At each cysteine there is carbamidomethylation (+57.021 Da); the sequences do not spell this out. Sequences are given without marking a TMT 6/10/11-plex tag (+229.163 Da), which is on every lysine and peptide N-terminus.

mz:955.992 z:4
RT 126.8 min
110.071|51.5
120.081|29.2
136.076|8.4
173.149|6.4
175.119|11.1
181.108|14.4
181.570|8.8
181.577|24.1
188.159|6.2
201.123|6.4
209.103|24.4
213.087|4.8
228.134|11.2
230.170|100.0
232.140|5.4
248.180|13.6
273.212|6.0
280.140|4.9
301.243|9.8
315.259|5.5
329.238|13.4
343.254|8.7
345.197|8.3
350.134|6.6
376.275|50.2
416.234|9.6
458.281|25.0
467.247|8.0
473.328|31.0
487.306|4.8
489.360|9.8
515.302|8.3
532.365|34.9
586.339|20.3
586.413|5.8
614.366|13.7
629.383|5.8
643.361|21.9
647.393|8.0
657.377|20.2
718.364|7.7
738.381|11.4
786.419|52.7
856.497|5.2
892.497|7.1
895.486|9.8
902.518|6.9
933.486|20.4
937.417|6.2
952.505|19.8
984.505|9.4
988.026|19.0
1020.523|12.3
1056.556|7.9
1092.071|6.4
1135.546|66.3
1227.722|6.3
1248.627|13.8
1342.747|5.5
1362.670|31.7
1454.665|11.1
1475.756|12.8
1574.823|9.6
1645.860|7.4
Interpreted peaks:
230.170 → intact tag
1135.546 → b8
786.419 → b5
110.071 → imm H
376.275 → y1
532.365 → y3
1362.670 → b10
120.081 → imm F
458.281 → b2
209.103 → int AH
933.486 → b6
586.339 → b3
657.377 → b4
181.108 → int AH-CO
1248.627 → b9
329.238 → b1
1475.756 → b11
1020.523 → b7
228.134 → int LN
301.243 → a1
1574.823 → b12
984.505 → b16++
647.393 → y4
1645.860 → b13
350.134 → int FSD
1227.722 → y9-CH4SO
629.383 → y4-H2O
1342.747 → y10-CH4SO
280.140 → int AHA
Likeliest peptide: VEQAEFSDLNLVAHANGGFSVDM(+15.99)EVLRN(+0.98)GVK, fairly confident
Mods: oxidation on M23 and deamidation on N28
Share of listed intensity explained: 66%
Bonds covered: 17 of 30
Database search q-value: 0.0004
Source protein: Synapsin-1 (Syn1, O88935)
Position in protein: 143-173
Observed mass: 3819.939 Da
Order taken from the database: H14-N16, G17-R27, G29-V30

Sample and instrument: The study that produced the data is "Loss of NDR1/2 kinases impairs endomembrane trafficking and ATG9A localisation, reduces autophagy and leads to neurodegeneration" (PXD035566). The sample is from Mus musculus. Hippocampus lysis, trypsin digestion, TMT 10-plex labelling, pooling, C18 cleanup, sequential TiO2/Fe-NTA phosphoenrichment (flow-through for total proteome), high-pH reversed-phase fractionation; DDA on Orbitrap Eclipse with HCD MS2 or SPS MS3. Digested with trypsin. Instrument = Orbitrap Eclipse; fragmentation = HCD.